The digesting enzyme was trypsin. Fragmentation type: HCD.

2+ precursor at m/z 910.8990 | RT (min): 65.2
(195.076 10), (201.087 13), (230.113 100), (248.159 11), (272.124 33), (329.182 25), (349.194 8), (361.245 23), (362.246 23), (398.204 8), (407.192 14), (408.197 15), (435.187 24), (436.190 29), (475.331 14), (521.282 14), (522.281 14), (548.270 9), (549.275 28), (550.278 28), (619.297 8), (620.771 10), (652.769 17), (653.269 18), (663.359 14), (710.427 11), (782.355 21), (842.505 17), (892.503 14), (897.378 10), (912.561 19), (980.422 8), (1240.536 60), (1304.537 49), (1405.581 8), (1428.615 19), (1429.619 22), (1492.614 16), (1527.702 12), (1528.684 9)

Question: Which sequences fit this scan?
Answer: TQVSTPYM(ox)DYSHGYR
Conf.: firm

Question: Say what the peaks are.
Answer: b2 230.113; b3 329.182; b4-H2O 398.204; y5 619.297; y10-CH4SO++ 620.771; y10++ 652.769; y10++ isotope 653.269; y6 782.355; y7 897.378; y8-CH4SO 980.422; y10-CH4SO 1240.536; y10 1304.537; y11 1405.581; y12-CH4SO 1428.615; y12-CH4SO isotope 1429.619; y12 1492.614